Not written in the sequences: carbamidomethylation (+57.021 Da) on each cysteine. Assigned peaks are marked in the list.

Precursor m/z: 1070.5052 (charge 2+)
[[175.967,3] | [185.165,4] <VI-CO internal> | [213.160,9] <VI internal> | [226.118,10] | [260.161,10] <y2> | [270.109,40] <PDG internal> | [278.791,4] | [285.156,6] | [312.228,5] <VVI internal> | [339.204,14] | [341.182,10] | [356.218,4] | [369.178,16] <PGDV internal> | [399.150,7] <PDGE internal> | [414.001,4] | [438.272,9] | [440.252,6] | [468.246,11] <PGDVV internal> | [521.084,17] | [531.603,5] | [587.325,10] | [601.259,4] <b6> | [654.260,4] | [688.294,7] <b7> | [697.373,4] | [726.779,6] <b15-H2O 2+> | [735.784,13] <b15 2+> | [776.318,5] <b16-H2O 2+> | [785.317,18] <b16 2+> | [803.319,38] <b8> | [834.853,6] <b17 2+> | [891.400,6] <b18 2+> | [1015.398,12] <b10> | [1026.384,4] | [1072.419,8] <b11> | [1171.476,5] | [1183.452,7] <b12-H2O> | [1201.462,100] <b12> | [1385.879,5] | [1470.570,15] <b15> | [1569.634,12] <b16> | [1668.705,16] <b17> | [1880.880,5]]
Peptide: KGDGDQSDPDGEPGDVVIVIQ
Match probability: 99%
Modifications: none; Theoretical neutral mass: 2138.9968 Da; Error: -0.4 ppm; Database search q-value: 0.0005; Protein match: DNaJ domain (Prokaryotic heat shock protein) (dnj-19, O16303); Species: Caenorhabditis elegans; Observed mass: 2138.996 Da; Cleavage: one end was not made by the enzyme; Residues the ladder does not order: K1-Q6, P9-D10, P13-D15, I20-Q21

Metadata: The sample derives from Caenorhabditis elegans. Sample details: strain: syp-4::ha(ie29); gfp::cosa-1(meIs8); genotype: HA-tagged SYP-4, GFP-tagged COSA-1; material: meiotic nuclei from germline; time: young adult (48 hours after L1); medium: peptone-enriched nematode growth medium with E. coli OP50; treatment: bait: anti-HA antibody (SYP-4::HA); extract: anti-HA immunoprecipitation, in-gel digestion. The digesting enzyme was chymotrypsin.